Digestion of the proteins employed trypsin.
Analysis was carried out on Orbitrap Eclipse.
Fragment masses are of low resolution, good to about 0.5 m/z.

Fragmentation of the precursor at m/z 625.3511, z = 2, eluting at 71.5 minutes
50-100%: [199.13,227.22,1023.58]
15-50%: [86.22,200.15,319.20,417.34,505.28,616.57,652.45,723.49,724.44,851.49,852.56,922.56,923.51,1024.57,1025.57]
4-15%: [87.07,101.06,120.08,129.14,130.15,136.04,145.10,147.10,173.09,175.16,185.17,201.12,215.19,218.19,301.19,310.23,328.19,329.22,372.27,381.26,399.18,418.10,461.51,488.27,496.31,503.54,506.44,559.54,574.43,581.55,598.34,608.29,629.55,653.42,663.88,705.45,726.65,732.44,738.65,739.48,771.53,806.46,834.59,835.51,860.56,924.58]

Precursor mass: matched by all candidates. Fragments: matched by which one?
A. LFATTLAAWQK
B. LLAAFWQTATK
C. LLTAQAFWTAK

C: LLTAQAFWTAK. For the b and y ions, the match counts are 2 for A, 4 for B and 14 for C.

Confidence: very strong
Matched peaks: 199.13 -> a2 | 1023.58 -> y9 | 227.22 -> b2 | 1024.57 -> y9 isotope | 723.49 -> y6 | 505.28 -> y4 | 922.56 -> y8 | 851.49 -> y7 | 319.20 -> y3 | 652.45 -> y5 | 724.44 -> y6 isotope | 923.51 -> y8 isotope | 616.57 -> precursor-H2O^2+ | 218.19 -> y2 | 120.08 -> F immonium | 147.10 -> y1 | 129.14 -> y1-H2O | 705.45 -> y6-H2O | 328.19 -> b3 | 506.44 -> y4 isotope | 301.19 -> y3-H2O | 653.42 -> y5 isotope | 381.26 -> b4-H2O | 598.34 -> b6 | 310.23 -> b3-H2O | 399.18 -> b4 | 488.27 -> y4-NH3